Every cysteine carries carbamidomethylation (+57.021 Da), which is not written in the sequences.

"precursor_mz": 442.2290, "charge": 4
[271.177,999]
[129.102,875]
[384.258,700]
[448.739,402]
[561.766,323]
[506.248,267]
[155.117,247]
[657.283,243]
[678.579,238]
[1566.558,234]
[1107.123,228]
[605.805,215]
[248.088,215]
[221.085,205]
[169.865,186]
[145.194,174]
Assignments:
| m/z | ion |
|---|---|
| 448.739 | y7^2+ |
| 506.248 | y8^2+ |
| 271.177 | b3 |
| 384.258 | b4 |
| 129.102 | y1-H2O |
| 561.766 | y9-NH3^2+ |
Match: KAALENQDNVNEHRK
Estimated probability: 0.90
Alternative assignments: -
Elemental formula: C72H120N26O26 | Monoisotopic mass: 1764.8867 Da | Error: +0.1 ppm | Intensity explained: 62% | Cleavages seen: 4 of 14 | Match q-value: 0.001 | Stretches of unproven order: K1-A3, E5-Q7, N9-K15

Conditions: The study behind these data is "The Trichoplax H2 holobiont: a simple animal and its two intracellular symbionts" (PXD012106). Origin (species): Trichoplax sp. H2. Sample conditions: material: whole animals. Proteins were cut into peptides with trypsin. MS/MS on Q Exactive, fragmentation by HCD.